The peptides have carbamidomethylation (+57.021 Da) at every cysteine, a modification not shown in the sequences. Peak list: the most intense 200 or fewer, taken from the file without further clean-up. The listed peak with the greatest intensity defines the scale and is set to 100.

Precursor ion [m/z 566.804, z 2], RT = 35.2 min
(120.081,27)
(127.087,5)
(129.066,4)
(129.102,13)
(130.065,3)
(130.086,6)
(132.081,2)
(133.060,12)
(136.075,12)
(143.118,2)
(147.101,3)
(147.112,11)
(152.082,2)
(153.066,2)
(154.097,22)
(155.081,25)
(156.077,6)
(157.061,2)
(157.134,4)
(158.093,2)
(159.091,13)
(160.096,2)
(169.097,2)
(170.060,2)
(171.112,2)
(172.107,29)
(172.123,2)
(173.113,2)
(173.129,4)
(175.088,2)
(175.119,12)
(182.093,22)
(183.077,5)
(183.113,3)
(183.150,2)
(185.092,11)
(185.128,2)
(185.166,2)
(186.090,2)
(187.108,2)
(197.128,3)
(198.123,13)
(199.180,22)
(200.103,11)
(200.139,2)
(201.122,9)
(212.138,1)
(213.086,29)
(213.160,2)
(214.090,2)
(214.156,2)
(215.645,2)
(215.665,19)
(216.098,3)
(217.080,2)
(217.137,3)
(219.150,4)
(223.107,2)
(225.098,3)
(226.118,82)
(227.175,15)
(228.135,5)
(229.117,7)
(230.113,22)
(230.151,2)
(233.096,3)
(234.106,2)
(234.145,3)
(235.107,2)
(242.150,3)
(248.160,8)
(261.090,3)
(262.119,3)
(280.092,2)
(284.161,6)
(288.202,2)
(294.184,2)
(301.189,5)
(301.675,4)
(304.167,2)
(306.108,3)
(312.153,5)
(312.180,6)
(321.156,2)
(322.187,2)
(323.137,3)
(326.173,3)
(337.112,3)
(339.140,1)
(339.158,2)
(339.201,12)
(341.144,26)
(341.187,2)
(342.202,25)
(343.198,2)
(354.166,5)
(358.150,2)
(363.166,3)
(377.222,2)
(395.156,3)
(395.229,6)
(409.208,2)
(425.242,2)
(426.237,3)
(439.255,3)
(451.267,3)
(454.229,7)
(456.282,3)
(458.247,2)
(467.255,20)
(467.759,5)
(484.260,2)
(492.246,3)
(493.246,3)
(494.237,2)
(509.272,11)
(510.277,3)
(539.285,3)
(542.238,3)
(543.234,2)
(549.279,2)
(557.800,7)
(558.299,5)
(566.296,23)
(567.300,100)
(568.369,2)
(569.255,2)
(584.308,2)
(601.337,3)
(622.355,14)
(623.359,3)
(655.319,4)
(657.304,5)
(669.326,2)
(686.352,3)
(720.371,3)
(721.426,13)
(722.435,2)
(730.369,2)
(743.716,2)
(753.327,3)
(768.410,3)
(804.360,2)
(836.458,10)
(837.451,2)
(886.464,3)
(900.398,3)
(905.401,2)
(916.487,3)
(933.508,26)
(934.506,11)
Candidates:
1) QAPDVLNFTK	secure
Modifications: none | Matched intensity: 28% | Bond coverage: 8 of 9 | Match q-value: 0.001 | From protein: Mucin-2 (Fcgbpl1, E9PVG8) | Residues: 213-222 | Organism: Mus musculus | Observed mass: 1131.593 Da
Peak annotations:
- a2, 172.107
- F immonium, 120.081
- y8, 933.508
- b2-H2O, 182.093
- y8²⁺, 467.255
- y5, 622.355
- y6, 721.426
- y1-H2O, 129.102
- y8 13C, 934.506
- y4, 509.272
- y1, 147.112
- b2, 200.103
- y7, 836.458
- y2, 248.160
- precursor-H2O²⁺, 557.800
- y1-NH3, 130.086
- y3, 395.229
- y8²⁺ 13C, 467.759
- internal PDV, 312.153
- precursor-H2O²⁺ 13C, 558.299
- b2-NH3, 183.077
- y4 13C, 510.277
- b7-H2O, 720.371
- b4-NH3, 395.156
- y5 13C, 623.359
- y4-NH3, 492.246
- internal PDVLNF, 686.352
- internal NFT, 363.166
- internal PDVLN, 539.285
- internal PDVL, 425.242
- y2-H2O, 230.151
- y6 13C, 722.435
- y8-H2O²⁺, 458.247
- a2 13C, 173.113
- y3-H2O, 377.222

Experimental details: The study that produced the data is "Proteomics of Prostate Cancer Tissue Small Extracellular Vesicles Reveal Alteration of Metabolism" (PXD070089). This one is from Mus musculus. Protein digestion was performed with trypsin. Instrument and fragmentation method: Q Exactive HF, HCD.